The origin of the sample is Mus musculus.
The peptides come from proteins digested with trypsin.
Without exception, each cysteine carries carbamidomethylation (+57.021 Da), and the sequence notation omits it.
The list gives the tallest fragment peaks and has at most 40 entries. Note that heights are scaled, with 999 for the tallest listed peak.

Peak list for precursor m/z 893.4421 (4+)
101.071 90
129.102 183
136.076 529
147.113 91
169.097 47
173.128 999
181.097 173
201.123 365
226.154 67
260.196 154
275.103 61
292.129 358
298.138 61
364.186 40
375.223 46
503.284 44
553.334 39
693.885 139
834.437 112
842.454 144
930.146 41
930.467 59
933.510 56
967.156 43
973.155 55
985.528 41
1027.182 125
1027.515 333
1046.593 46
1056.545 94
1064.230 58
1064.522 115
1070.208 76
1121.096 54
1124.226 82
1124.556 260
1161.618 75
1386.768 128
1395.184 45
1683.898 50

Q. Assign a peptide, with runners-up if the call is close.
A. {"TVYQYQCTTWKGEELPAEPKDLVSMIQDLK": 0.99}

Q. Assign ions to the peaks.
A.
m/z 101.07: immonium Q
m/z 129.10: y1-H2O
m/z 136.08: immonium Y
m/z 147.11: y1
m/z 169.10: int. PA
m/z 173.13: a2
m/z 201.12: b2
m/z 226.15: int. PK
m/z 260.20: y2
m/z 292.13: int. YQ
m/z 298.14: int. PAE
m/z 364.19: b3
m/z 375.22: y3
m/z 503.28: y4
m/z 553.33: int. PKDLV
m/z 693.89: y12++
m/z 834.44: y7
m/z 842.45: y15++
m/z 933.51: y8
m/z 1027.18: y26+++
m/z 1027.52: y26+++ isotope
m/z 1046.59: y9
m/z 1056.55: y19++
m/z 1124.23: y28+++
m/z 1124.56: y28+++ isotope
m/z 1161.62: y10
m/z 1386.77: y12
m/z 1683.90: y15

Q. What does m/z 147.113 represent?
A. m/z 147.113 is identified as y1, representing the last residue (K), charge 1+.